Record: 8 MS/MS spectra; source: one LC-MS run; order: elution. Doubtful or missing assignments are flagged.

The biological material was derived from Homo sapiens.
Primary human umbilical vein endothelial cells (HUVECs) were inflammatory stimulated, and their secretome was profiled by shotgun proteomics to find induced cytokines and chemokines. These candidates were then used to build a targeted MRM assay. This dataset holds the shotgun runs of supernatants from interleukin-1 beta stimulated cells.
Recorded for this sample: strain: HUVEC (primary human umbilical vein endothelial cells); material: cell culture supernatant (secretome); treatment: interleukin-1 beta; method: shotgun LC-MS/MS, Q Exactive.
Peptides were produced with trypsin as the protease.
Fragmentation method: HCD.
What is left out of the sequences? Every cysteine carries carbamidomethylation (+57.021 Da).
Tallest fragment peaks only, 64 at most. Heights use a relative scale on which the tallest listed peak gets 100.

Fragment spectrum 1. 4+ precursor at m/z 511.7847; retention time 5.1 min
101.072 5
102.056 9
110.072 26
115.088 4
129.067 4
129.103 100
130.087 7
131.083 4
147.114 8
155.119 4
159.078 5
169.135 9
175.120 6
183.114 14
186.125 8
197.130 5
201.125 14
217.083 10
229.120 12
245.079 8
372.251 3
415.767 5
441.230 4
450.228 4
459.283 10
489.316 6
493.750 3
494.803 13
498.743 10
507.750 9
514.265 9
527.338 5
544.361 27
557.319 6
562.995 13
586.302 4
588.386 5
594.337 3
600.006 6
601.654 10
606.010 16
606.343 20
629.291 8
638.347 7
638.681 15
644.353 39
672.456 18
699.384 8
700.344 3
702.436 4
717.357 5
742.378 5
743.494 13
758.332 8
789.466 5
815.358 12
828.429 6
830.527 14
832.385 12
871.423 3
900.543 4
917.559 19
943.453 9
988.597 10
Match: LDELRDEGKASSAKQRLK (prob. 0.99)
Precursor mass error: +1.2 ppm
Measured neutral mass: 2043.110 Da
Matched peaks: {"imm. Q": 101.072, "imm. E": 102.056, "y(1)-H2O": 129.103, "y(1)-NH3": 130.087, "y(1)": 147.114, "a(2)": 201.125, "b(2)": 229.120, "y(6)++": 372.251, "y(7)++": 415.767, "y(8)++": 459.283, "y(9)++": 494.803, "int DELR": 514.265, "y(4)-NH3": 527.338, "y(4)": 544.361, "y(15)+++": 562.995, "y(16)+++": 606.010, "y(16)+++ iso1": 606.343, "y(17)+++": 644.353, "y(5)": 672.456, "b(6)": 742.378, "y(6)": 743.494, "y(7)": 830.527, "b(7)": 871.423, "y(8)": 917.559, "y(9)": 988.597}

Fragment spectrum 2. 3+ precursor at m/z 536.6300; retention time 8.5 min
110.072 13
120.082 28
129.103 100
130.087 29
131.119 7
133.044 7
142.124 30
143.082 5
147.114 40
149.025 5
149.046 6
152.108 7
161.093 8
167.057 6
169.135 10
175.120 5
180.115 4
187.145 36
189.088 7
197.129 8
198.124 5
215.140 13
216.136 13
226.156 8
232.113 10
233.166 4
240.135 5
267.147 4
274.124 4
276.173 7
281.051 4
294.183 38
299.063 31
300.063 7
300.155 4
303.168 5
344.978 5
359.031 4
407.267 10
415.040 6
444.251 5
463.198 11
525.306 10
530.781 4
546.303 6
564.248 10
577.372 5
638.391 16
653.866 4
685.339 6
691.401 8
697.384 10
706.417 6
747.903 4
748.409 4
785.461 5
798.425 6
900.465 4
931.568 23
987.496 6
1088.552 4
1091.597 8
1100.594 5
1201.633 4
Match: ITSSKCPKEAVIFK (prob. 0.99)
Precursor mass error: -4.4 ppm
Measured neutral mass: 1606.868 Da
Matched peaks: {"imm. F": 120.082, "y(1)-H2O": 129.103, "y(1)-NH3": 130.087, "imm. C(cam)": 133.044, "y(1)": 147.114, "a(2)": 187.145, "b(2)-H2O": 197.129, "b(2)": 215.140, "y(2)-H2O": 276.173, "y(2)": 294.183, "int EAV": 300.155, "int SSK": 303.168, "y(3)": 407.267, "int SSKC": 463.198, "int PKEAV": 525.306, "y(9)++": 546.303, "y(5)": 577.372, "int PKEAVI": 638.391, "y(11)++": 653.866, "y(12)++": 697.384, "y(6)": 706.417, "y(13)++": 747.903, "y(13)++ iso1": 748.409, "y(8)": 931.568, "y(9)": 1091.597, "b(11)": 1201.633}

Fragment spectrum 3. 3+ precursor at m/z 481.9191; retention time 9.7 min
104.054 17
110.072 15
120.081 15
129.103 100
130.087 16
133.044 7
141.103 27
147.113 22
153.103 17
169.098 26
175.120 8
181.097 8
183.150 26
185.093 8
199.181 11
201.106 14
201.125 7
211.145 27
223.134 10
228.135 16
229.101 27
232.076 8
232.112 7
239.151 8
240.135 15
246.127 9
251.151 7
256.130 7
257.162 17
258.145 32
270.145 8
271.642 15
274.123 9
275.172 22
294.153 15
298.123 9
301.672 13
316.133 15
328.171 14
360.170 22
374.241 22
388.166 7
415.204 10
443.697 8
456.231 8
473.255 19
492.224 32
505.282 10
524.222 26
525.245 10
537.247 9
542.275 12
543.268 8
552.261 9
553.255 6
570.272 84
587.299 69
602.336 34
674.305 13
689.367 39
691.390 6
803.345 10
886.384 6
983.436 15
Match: KACLNPASPMVQK (prob. 0.99)
Precursor mass error: -1.3 ppm
Measured neutral mass: 1442.735 Da
Matched peaks: {"imm. M": 104.054, "y(1)-H2O": 129.103, "y(1)-NH3": 130.087, "imm. C(cam)": 133.044, "y(1)": 147.113, "int PAS": 256.130, "y(2)-H2O": 257.162, "y(2)-NH3": 258.145, "y(2)": 275.172, "b(5)++": 294.153, "int SPM-H2O": 298.123, "y(5)++": 301.672, "int SPM": 316.133, "int PMV": 328.171, "b(3)": 360.170, "y(3)": 374.241, "int CLN": 388.166, "int SPMV": 415.204, "b(4)-NH3": 456.231, "b(4)": 473.255, "y(4)": 505.282, "b(5)-NH3": 570.272, "b(5)": 587.299, "y(5)": 602.336, "y(6)": 689.367}

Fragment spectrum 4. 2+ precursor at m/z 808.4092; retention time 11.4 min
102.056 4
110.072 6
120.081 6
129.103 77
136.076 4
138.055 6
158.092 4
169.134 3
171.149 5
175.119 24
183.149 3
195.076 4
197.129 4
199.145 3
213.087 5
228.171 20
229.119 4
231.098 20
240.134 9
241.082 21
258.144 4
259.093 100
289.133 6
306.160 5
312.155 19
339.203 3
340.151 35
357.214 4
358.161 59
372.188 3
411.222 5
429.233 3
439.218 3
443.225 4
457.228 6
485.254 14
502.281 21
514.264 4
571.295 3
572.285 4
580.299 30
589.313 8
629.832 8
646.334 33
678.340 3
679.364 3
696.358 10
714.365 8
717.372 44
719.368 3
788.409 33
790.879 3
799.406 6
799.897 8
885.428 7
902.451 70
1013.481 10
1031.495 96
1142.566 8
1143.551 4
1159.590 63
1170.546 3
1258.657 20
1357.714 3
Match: EEVVKENAAGSPVMR (prob. 0.99)
Precursor mass error: +0.2 ppm
Measured neutral mass: 1614.804 Da
Matched peaks: {"a(1)": 102.056, "y(1)-NH3": 158.092, "int PV-CO": 169.134, "int VV-CO": 171.149, "y(1)": 175.119, "int PV": 197.129, "int VV": 199.145, "int VK": 228.171, "int EV": 229.119, "a(2)": 231.098, "int KE-H2O": 240.134, "b(2)-H2O": 241.082, "int KE": 258.144, "b(2)": 259.093, "y(2)-NH3": 289.133, "y(2)": 306.160, "int VKE-H2O": 339.203, "b(3)-H2O": 340.151, "int VKE": 357.214, "b(3)": 358.161, "int KEN": 372.188, "a(4)": 429.233, "b(4)-H2O": 439.218, "int KENA": 443.225, "b(4)": 457.228, "y(4)-NH3": 485.254, "y(4)": 502.281, "y(5)-NH3": 572.285, "y(11)++": 580.299, "y(5)": 589.313, "y(12)++": 629.832, "y(6)": 646.334, "y(13)++": 679.364, "b(6)-H2O": 696.358, "b(6)": 714.365, "y(7)": 717.372, "y(8)": 788.409, "precursor-H2O++": 799.406, "precursor-NH3++": 799.897, "y(9)-NH3": 885.428, "y(9)": 902.451, "y(10)-H2O": 1013.481, "y(10)": 1031.495, "y(11)-NH3": 1142.566, "y(11)": 1159.590, "y(12)": 1258.657, "y(13)": 1357.714}

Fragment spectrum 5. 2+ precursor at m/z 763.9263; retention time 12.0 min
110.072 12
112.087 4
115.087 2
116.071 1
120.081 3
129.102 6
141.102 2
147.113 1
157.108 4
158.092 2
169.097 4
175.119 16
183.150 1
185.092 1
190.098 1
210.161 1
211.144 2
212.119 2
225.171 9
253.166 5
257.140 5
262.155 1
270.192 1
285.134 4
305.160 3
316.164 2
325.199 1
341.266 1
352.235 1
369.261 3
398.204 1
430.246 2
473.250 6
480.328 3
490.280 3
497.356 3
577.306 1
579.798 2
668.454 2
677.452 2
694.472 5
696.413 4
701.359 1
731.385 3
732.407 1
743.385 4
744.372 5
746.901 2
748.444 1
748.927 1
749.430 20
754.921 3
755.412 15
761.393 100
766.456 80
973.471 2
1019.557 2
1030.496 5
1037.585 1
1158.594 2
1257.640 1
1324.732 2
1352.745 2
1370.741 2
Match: RLVKGPDPSSPAFR (prob. 0.99)
Precursor mass error: +1.0 ppm
Measured neutral mass: 1525.838 Da
Matched peaks: {"imm. R-NH3": 112.087, "imm. F": 120.081, "int PA-CO": 141.102, "y(1)-H2O": 157.108, "y(1)-NH3": 158.092, "int PA": 169.097, "y(1)": 175.119, "int PS": 185.092, "b(2)-NH3": 253.166, "b(2)": 270.192, "y(2)-NH3": 305.160, "int PAF": 316.164, "a(3)": 341.266, "b(3)-NH3": 352.235, "b(3)": 369.261, "int KGPD": 398.204, "y(4)-NH3": 473.250, "b(4)-NH3": 480.328, "y(4)": 490.280, "b(4)": 497.356, "y(5)": 577.306, "y(11)++": 579.798, "y(7)-H2O": 743.385, "y(7)-NH3": 744.372, "b(7)-H2O": 748.444, "b(7)-NH3": 749.430, "precursor-H2O++": 754.921, "precursor-NH3++": 755.412, "y(7)": 761.393, "b(7)": 766.456, "y(9)": 973.471, "b(10)-H2O": 1019.557, "y(10)": 1030.496, "y(11)": 1158.594, "y(13)": 1370.741}

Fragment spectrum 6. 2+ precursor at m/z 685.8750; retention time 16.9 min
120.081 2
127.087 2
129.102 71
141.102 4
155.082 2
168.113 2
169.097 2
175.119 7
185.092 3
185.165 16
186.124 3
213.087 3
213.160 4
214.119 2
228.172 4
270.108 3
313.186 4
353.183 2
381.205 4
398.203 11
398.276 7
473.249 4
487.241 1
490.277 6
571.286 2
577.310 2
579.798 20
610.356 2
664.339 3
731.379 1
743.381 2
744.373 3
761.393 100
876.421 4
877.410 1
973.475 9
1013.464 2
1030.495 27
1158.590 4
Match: LVKGPDPSSPAFR (prob. 0.99)
Precursor mass error: +0.0 ppm
Measured neutral mass: 1369.735 Da
Matched peaks: {"imm. F": 120.081, "int GP-CO": 127.087, "int PA-CO": 141.102, "int GP": 155.082, "int PA": 169.097, "y(1)": 175.119, "int PS": 185.092, "a(2)": 185.165, "int KG": 186.124, "int PD": 213.087, "b(2)": 213.160, "int VK": 228.172, "int GPD": 270.108, "y(7)++": 381.205, "int KGPD": 398.203, "b(4)": 398.276, "y(4)-NH3": 473.249, "y(9)++": 487.241, "y(4)": 490.277, "y(11)-NH3++": 571.286, "y(5)": 577.310, "y(11)++": 579.798, "b(6)": 610.356, "y(6)": 664.339, "y(7)-H2O": 743.381, "y(7)-NH3": 744.373, "y(7)": 761.393, "y(8)": 876.421, "y(9)": 973.475, "y(10)-NH3": 1013.464, "y(10)": 1030.495, "y(11)": 1158.590}

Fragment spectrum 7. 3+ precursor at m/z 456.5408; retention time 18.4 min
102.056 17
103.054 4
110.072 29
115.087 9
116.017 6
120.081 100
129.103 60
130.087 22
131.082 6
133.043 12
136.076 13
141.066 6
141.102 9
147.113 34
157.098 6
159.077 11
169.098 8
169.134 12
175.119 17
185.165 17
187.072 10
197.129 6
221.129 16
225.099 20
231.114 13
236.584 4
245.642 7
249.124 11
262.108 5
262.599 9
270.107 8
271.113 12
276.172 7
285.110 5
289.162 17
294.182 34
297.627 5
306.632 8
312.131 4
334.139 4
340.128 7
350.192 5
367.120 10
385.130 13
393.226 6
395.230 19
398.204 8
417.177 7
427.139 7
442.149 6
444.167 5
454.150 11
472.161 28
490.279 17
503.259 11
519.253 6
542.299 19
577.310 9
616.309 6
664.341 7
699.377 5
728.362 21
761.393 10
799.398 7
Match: CSHSPAGEFTFK (prob. 0.99)
Precursor mass error: +2.2 ppm
Measured neutral mass: 1366.601 Da
Matched peaks: {"imm. E": 102.056, "imm. H": 110.072, "imm. F": 120.081, "y(1)-H2O": 129.103, "y(1)-NH3": 130.087, "a(1)": 133.043, "int PA-CO": 141.102, "y(1)": 147.113, "int GE-CO": 159.077, "int PA": 169.098, "int GE": 187.072, "int FT-CO": 221.129, "int SH": 225.099, "int FT-H2O": 231.114, "b(4)++": 236.584, "int FT": 249.124, "y(2)-H2O": 276.172, "b(5)++": 285.110, "y(2)": 294.182, "int SHS": 312.131, "int GEF": 334.139, "b(3)-H2O": 367.120, "b(3)": 385.130, "y(3)": 395.230, "a(4)": 444.167, "b(4)-H2O": 454.150, "b(4)": 472.161, "y(4)": 542.299, "y(6)": 728.362, "y(7)": 799.398}

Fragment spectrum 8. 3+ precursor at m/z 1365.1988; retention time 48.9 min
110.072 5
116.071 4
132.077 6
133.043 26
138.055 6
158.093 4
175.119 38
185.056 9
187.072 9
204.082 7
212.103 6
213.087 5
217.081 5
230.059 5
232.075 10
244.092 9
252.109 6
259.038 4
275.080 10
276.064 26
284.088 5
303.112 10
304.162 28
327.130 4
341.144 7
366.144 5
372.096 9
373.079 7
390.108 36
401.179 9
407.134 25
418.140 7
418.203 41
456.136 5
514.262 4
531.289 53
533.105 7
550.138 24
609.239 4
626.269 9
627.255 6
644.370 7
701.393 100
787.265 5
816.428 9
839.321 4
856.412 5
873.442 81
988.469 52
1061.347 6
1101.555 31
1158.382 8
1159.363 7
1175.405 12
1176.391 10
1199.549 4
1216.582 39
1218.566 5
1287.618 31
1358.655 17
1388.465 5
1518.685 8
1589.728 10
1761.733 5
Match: CDNCPYNHN(+0.98)PDQADTDNNGEGDACAADIDGDGILNER (prob. 0.60); else CDNCPYNHNPDQADTDNN(+0.98)GEGDACAADIDGDGILNER (prob. 0.20); else CDNCPYN(+0.98)HNPDQADTDNNGEGDACAADIDGDGILNER (prob. 0.10)
The site of the modification is ambiguous.
Measured neutral mass: 4092.575 Da
Matched peaks (best match): {"imm. H": 110.072, "a(1)": 133.043, "y(1)-NH3": 158.093, "y(1)": 175.119, "int AD": 187.072, "int AC-CO": 204.082, "int N(+0.98)P": 213.087, "int DT": 217.081, "int AC": 232.075, "int DQ": 244.092, "int NH": 252.109, "int NC": 275.080, "b(2)": 276.064, "int ACA": 303.112, "y(2)": 304.162, "int PDQ": 341.144, "b(3)-H2O": 372.096, "b(3)-NH3": 373.079, "b(3)": 390.108, "y(3)-NH3": 401.179, "int DACA": 418.140, "y(3)": 418.203, "y(4)-NH3": 514.262, "y(4)": 531.289, "b(4)": 550.138, "int PYNHN(+0.98)": 627.255, "y(5)": 644.370, "y(6)": 701.393, "y(7)": 816.428, "y(8)-NH3": 856.412, "y(8)": 873.442, "y(9)": 988.469, "b(8)": 1061.347, "y(10)": 1101.555, "b(9)-H2O": 1158.382, "b(9)-NH3": 1159.363, "b(9)": 1176.391, "y(11)-NH3": 1199.549, "y(11)": 1216.582, "y(12)": 1287.618, "y(13)": 1358.655, "b(11)": 1388.465, "y(14)": 1518.685, "y(15)": 1589.728}